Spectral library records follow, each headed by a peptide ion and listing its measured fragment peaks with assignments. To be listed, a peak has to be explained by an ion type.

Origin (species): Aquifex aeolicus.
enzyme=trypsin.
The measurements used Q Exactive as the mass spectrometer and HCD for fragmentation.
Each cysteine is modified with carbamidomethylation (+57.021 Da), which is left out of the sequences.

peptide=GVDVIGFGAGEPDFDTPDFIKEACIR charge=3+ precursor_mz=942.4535
912.434; 999 <y15^2+>
272.124; 887 <b3>
371.192; 588 <b4>
1171.544; 532 <y21^2+>
1248.639; 521 <y10>
1823.863; 447 <y15>
343.197; 432 <a4>
1069.497; 423 <y19^2+>
1349.685; 345 <y11>
1005.464; 328 <y17^2+>
1143.534; 222 <y20^2+ iso1>
475.181; 201 <internal-PDFD>
776.409; 197 <y6>
385.208; 187 <internal-DVIG>
1464.723; 179 <y12>
1036.557; 178 <y8>
648.315; 178 <y5>
187.107; 175 <internal-VD-CO>
1228.090; 165 <y22^2+>
157.097; 145 <b2>
1143.033; 140 <y20^2+>
1040.991; 134 <y18^2+>
806.391; 129 <y13^2+>
456.280; 127 <a5>
675.349; 126 <y11^2+>
175.119; 118 <y1>
215.102; 109 <internal-VD>
213.087; 102 <internal-PD>
624.823; 99 <y10^2+>
903.433; 92 <y15-H2O^2+>
1611.769; 90 <y13>
262.118; 86 <internal-GFG>
484.277; 76 <b5>
360.155; 73 <internal-PDF>
Est. probability: 99%

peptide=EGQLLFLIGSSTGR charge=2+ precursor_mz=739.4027
937.509; 999 <y9>
564.274; 665 <y6>
677.358; 521 <y7>
790.441; 500 <y8>
1050.593; 436 <y10>
297.119; 372 <b3-H2O>
315.130; 359 <b3>
1163.677; 182 <y11>
410.203; 172 <b4-H2O>
428.212; 121 <b4>
507.251; 107 <y5>
523.286; 106 <b5-H2O>
541.297; 85 <b5>
186.087; 79 <internal-GQ>
688.369; 70 <b6>
175.119; 69 <y1>
513.305; 62 <a5>
400.220; 53 <a4>
420.221; 52 <y4>
670.357; 51 <b6-H2O>
169.061; 48 <b2-H2O>
299.172; 47 <internal-GQL>
374.245; 47 <internal-LLF>
801.452; 46 <b7>
261.159; 44 <internal-LF>
227.175; 42 <internal-LL>
242.150; 39 <internal-QL>
233.165; 38 <internal-LF-CO>
Est. probability: 99%